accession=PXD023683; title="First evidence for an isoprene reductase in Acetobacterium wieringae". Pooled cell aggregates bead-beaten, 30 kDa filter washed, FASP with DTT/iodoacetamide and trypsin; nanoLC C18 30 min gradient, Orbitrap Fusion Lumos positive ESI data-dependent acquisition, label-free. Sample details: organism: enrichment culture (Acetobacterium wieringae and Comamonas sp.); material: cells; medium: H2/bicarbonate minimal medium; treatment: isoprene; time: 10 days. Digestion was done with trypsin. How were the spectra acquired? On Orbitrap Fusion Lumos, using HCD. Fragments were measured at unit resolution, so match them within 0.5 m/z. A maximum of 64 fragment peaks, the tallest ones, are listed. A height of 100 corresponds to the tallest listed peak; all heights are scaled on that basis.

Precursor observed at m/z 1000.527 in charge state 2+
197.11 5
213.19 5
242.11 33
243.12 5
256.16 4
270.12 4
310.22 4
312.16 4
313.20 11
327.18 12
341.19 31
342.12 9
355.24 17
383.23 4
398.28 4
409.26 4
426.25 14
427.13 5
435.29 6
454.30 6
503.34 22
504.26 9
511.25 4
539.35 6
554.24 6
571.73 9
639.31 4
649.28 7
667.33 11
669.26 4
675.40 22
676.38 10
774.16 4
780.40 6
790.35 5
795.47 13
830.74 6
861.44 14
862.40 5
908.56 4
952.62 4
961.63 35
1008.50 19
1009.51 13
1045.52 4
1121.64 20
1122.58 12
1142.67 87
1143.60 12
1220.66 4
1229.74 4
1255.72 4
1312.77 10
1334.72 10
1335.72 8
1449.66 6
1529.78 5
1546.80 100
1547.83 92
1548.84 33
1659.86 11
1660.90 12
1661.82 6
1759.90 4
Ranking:
1. AAVVLPDNVLFADGDGASIR - 99%
Formula: C88H142N24O29 | Theoretical neutral mass: 1999.0375 Da | Matched intensity: 58% | Bonds covered: 12 of 19 | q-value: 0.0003 | Neutral mass: 1999.039 Da | Order taken from the database: A1-V3, G14-D15, G16-R20
Annotation:
197.11 5 unknown
213.19 5 unknown
242.11 33 b3
243.12 5 unknown
256.16 4 unknown
270.12 4 unknown
310.22 4 unknown
312.16 4 unknown
313.20 11 a4
327.18 12 unknown
341.19 31 b4
342.12 9 unknown
355.24 17 unknown
383.23 4 unknown
398.28 4 unknown
409.26 4 unknown
426.25 14 a5
427.13 5 unknown
435.29 6 unknown
454.30 6 b5
503.34 22 y5
504.26 9 y5 isotope
511.25 4 unknown
539.35 6 unknown
554.24 6 unknown
571.73 9 unknown
639.31 4 unknown
649.28 7 unknown
667.33 11 unknown
669.26 4 unknown
675.40 22 y7
676.38 10 y7 isotope
774.16 4 y15²⁺
780.40 6 b8
790.35 5 y8
795.47 13 unknown
830.74 6 y16²⁺
861.44 14 y9
862.40 5 unknown
908.56 4 unknown
952.62 4 unknown
961.63 35 unknown
1008.50 19 y10
1009.51 13 y10 isotope
1045.52 4 unknown
1121.64 20 y11
1122.58 12 y11 isotope
1142.67 87 unknown
1143.60 12 unknown
1220.66 4 y12
1229.74 4 unknown
1255.72 4 unknown
1312.77 10 unknown
1334.72 10 y13
1335.72 8 y13 isotope
1449.66 6 y14
1529.78 5 y15-NH3
1546.80 100 y15
1547.83 92 y15 isotope
1548.84 33 unknown
1659.86 11 y16
1660.90 12 y16 isotope
1661.82 6 unknown
1759.90 4 unknown